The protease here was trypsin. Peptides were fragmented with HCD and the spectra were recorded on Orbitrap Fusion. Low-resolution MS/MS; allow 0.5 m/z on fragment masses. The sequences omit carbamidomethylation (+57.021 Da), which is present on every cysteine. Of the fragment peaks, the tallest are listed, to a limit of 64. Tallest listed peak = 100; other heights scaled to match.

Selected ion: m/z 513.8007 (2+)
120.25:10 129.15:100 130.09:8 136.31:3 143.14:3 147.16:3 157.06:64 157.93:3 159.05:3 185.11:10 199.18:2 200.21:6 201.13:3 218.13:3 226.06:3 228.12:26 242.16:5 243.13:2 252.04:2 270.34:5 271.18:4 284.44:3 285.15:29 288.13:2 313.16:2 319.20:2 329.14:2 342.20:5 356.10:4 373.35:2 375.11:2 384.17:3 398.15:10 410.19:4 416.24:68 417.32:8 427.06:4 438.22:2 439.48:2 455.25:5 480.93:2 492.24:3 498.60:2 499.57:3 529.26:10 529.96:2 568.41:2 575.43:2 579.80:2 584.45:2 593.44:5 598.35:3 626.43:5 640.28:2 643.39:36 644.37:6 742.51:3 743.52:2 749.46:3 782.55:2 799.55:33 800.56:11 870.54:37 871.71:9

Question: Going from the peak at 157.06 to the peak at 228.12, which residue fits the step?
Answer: The gap comes to 71.06. The residue that fits is alanine (A), residue mass 71.04.

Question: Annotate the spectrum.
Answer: 129.15 = a(1) | 147.16 = y(1) | 157.06 = b(1) | 218.13 = y(2) | 228.12 = b(2) | 285.15 = b(3) | 319.20 = y(3) | 384.17 = b(4) | 398.15 = y(4)-H2O | 416.24 = y(4) | 417.32 = y(4) 13C | 529.26 = y(5) | 626.43 = y(6)-NH3 | 643.39 = y(6) | 644.37 = y(6) 13C | 742.51 = y(7) | 782.55 = y(8)-NH3 | 799.55 = y(8) | 800.56 = y(8) 13C | 870.54 = y(9) | 871.71 = y(9) 13C

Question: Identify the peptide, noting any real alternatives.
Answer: [Carbamyl]-IAGVNIPTAK (highly likely)

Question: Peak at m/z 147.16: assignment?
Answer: The annotation at m/z 147.16 is y(1), which stands for the last residue (K), charge 1+.

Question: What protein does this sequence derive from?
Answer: Small ribosomal subunit protein uS13 (rpsM, A9W4R8), residues 4 to 13.

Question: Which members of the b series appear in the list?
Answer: b1, b2, b3 and b4.